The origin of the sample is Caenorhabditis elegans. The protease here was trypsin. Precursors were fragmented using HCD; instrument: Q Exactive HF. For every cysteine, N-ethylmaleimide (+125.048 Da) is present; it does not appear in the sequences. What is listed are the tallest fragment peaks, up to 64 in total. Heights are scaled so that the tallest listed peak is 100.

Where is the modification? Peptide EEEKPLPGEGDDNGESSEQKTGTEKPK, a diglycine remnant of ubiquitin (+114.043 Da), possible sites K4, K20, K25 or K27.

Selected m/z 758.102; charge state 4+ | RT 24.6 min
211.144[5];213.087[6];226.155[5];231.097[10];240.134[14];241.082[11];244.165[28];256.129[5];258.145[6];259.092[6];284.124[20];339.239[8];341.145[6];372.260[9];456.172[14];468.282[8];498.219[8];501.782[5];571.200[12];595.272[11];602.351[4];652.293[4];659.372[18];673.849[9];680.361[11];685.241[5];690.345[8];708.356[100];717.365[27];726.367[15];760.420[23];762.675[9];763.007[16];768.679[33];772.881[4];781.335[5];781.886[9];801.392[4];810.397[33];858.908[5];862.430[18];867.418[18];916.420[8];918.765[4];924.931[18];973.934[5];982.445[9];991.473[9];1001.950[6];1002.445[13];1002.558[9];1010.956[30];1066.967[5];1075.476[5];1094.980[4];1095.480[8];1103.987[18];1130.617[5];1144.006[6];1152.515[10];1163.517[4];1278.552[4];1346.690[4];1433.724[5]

It is K20, and not K25, that fits y(3) at 372.260, y(6) at 659.372 and y(7) at 760.420. K20, not K27, is consistent with y(2) at 244.165, y(6) at 659.372 and y(7) at 760.420. The signal assigned to y(12) 2+ at 717.365, y(21) 3+ at 768.679 and y(18) 2+ at 1010.956 is compatible with K20 and not with K4. Assigned site K20: EEEKPLPGEGDDNGESSEQK(+114.04)TGTEKPK.

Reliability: firm
Ions assigned:
m/z 211.14: internal PL
m/z 226.16: y(2)-H2O
m/z 231.10: a(2)
m/z 240.13: internal EK-H2O
m/z 241.08: b(2)-H2O
m/z 244.17: y(2)
m/z 258.15: internal EK
m/z 259.09: b(2)
m/z 284.12: internal PGE
m/z 339.24: internal KPL
m/z 341.15: internal PGEG
m/z 372.26: y(3)
m/z 456.17: internal PGEGD
m/z 468.28: internal EKPL
m/z 498.22: b(4)-H2O
m/z 501.78: y(8) 2+
m/z 571.20: internal PGEGDD
m/z 595.27: b(5)-H2O
m/z 602.35: y(5)
m/z 659.37: y(6)
m/z 673.85: y(11) 2+
m/z 708.36: b(6)-H2O
m/z 717.37: y(12) 2+
m/z 726.37: b(6)
m/z 760.42: y(7)
m/z 768.68: y(21) 3+
m/z 772.88: y(13)-H2O 2+
m/z 781.89: y(13) 2+
m/z 801.39: y(14)-H2O 2+
m/z 810.40: y(14) 2+
m/z 858.91: y(15)-NH3 2+
m/z 862.43: b(8)-H2O
m/z 867.42: y(15) 2+
m/z 916.42: y(16)-NH3 2+
m/z 924.93: y(16) 2+
m/z 973.93: y(17)-NH3 2+
m/z 982.45: y(17) 2+
m/z 991.47: b(9)-H2O
m/z 1001.95: y(18)-H2O 2+
m/z 1002.45: y(18)-NH3 2+
m/z 1002.56: y(8)
m/z 1010.96: y(18) 2+
m/z 1066.97: y(19)-NH3 2+
m/z 1075.48: y(19) 2+
m/z 1094.98: y(20)-H2O 2+
m/z 1095.48: y(20)-NH3 2+
m/z 1103.99: y(20) 2+
m/z 1130.62: y(9)
m/z 1144.01: y(21)-NH3 2+
m/z 1152.52: y(21) 2+
m/z 1163.52: b(11)-H2O
m/z 1278.55: b(12)-H2O
m/z 1346.69: y(11)
m/z 1433.72: y(12)